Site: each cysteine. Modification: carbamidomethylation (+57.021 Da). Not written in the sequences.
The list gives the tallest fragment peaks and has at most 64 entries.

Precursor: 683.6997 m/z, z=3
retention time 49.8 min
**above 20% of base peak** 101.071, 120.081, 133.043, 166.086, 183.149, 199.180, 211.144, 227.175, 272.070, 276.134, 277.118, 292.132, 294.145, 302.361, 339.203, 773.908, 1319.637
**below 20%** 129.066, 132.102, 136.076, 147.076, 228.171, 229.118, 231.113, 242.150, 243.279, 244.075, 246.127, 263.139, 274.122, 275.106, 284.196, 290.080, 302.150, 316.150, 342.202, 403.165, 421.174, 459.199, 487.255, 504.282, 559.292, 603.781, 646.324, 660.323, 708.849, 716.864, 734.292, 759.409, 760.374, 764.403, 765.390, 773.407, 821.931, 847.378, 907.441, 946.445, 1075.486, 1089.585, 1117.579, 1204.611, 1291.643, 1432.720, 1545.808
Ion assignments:
* 166.09 = y1
* 294.15 = y2
* 504.28 = y4
* 227.18 = b2
* 342.20 = b3
* 1432.72 = b13
* 716.86 = b13(2+)
* 1545.81 = b14
* 773.41 = b14(2+)
* 821.93 = b15(2+)
* 276.13 = y2-H2O
* 277.12 = y2-NH3
* 487.26 = y4-NH3
* 764.40 = b14-H2O(2+)
* 199.18 = a2
* 316.15 = internal IDS
* 339.20 = internal PIQ
* 101.07 = imm(Q)
* 120.08 = imm(F)
* 773.91 = b14(2+) 13C
Hits: {"IIDSPLFSHLHDGLPIQF": "high"}
Formula: C97H145N23O26
Theoretical neutral mass: 2048.0731 Da
Precursor error: +2.0 ppm
Intensity explained: 52%
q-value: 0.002
Precursor neutral mass: 2048.077 Da
Termini: one end was not made by the enzyme
Residues whose order the peaks leave open: S4-G13

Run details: In terms of species, the sample is from Legionella pneumophila. enzyme=trypsin. The instrument was Q Exactive, and the fragmentation method was HCD.